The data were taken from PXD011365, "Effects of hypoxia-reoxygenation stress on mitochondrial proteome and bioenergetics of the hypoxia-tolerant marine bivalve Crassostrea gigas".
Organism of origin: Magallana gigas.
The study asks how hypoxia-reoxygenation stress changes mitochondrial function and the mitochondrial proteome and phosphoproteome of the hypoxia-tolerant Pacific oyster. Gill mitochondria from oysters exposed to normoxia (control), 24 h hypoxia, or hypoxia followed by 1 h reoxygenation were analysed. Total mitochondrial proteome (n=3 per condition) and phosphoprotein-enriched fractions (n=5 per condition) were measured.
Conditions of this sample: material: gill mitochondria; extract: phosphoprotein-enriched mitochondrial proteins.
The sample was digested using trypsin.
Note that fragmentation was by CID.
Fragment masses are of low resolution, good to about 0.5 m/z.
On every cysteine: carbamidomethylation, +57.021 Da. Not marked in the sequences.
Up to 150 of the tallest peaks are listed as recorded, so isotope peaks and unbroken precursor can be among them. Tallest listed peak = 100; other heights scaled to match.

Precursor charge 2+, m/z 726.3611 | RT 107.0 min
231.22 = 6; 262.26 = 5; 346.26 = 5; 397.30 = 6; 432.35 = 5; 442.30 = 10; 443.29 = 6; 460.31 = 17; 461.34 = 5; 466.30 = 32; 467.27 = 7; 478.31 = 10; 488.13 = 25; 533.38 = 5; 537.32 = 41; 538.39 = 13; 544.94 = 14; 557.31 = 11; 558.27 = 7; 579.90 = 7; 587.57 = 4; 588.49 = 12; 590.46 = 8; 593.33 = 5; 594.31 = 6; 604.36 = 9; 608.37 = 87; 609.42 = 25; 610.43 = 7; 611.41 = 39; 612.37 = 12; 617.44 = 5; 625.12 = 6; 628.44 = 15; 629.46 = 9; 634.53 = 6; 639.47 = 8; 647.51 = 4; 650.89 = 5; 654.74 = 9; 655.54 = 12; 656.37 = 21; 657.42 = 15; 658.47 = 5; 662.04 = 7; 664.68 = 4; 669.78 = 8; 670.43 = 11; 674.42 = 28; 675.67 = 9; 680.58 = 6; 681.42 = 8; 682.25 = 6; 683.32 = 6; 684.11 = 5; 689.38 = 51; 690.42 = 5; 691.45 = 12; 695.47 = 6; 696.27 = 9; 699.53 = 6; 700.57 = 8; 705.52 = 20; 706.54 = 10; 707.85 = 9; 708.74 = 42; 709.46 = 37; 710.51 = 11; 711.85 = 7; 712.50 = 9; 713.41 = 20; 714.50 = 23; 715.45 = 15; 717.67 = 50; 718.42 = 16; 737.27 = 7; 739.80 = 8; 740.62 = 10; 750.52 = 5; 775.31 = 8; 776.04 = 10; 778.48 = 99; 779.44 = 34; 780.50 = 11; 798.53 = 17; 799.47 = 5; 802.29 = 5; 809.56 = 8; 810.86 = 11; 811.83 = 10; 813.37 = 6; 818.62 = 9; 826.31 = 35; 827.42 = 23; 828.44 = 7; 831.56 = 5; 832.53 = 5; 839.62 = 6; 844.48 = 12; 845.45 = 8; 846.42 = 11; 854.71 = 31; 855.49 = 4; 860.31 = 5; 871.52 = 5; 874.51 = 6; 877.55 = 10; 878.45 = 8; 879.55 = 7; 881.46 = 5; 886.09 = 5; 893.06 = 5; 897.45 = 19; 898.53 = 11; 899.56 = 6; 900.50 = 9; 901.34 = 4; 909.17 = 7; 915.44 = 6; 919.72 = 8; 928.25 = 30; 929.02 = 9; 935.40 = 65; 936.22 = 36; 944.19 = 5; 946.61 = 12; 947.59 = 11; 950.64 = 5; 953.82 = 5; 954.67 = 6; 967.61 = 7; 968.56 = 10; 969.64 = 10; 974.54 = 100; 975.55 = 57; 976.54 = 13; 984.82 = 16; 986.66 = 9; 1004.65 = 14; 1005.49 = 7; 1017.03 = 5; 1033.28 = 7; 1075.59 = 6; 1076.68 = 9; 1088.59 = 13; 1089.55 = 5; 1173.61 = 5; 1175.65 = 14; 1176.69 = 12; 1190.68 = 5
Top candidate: EFSNPVGLAAGFDK (0.99)
PTMs: none; Molecular formula: C66H98N16O21; Calculated monoisotopic mass: 1450.7092 Da; Precursor error: -1.1 ppm; Bond coverage: 9 of 13; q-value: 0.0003; Measured neutral mass: 1450.708 Da; Order not fixed by the main ion series: E1-F2, G7-L8, G11-F12, D13-K14
Labelled peaks:
- 974.54: y10
- 778.48: y8
- 608.37: y6
- 975.55: y10 13C
- 717.67: prec-H2O++
- 537.32: y5
- 779.44: y8 13C
- 466.30: y4
- 674.42: b6
- 609.42: y6 13C
- 656.37: b6-H2O
- 713.41: b7-H2O
- 897.45: b9-H2O
- 460.31: b4-H2O
- 1175.65: y12
- 544.94: y11++
- 1088.59: y11
- 538.39: y5 13C
- 844.48: b8
- 1176.69: y12 13C
- 588.49: y12++
- 557.31: b5-H2O
- 478.31: b4
- 968.56: b10-H2O
- 877.55: y9
- 986.66: b10
- 845.45: b8 13C
- 467.27: y4 13C
- 915.44: b9
- 346.26: b3-H2O
- 1089.55: y11 13C
- 262.26: y2
- 1173.61: b12-NH3
- 1190.68: b12